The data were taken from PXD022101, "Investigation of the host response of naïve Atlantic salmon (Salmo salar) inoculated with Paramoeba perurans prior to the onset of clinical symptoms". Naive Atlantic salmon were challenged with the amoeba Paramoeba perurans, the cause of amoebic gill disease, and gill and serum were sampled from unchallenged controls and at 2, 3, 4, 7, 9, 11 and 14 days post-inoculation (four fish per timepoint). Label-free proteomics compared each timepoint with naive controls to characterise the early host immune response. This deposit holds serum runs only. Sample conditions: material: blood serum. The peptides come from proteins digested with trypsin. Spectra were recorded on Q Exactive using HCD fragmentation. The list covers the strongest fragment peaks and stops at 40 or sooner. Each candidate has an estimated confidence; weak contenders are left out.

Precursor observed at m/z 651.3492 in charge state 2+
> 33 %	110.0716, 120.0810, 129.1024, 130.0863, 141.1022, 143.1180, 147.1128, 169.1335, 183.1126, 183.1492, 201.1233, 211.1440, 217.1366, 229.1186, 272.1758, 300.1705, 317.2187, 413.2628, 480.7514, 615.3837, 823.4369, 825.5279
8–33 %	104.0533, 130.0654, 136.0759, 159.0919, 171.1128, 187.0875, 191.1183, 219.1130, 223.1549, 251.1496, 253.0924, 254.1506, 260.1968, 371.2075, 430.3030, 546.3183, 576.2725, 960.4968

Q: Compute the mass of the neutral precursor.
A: By the relation M = (m/z − 1.00728) × 2, M is 1300.684 Da.

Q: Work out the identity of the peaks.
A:
y1 +K	147.1128
y2 +L	260.1968
y3 +G	317.2187
y4 +L	430.3030
y7 +DMF	823.4369
y8 +H	960.4968
y8²⁺	480.7514
b2 +EV	229.1186
y1-H2O	129.1024
y1-NH3	130.0863
b5-H2O	576.2725
a2	201.1233
int(LG-CO)	143.1180
int(LG)	171.1128
int(LH-CO)	223.1549
int(LH)	251.1496
int(HD)	253.0924
imm. M	104.0533
imm. H	110.0716
imm. F	120.0810

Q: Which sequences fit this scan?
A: EVLHDMFLGLK 99%

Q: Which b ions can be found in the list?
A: b2.

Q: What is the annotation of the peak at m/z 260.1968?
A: The ion y2 accounts for m/z 260.1968: the last 2 residues (LK), charge 1+.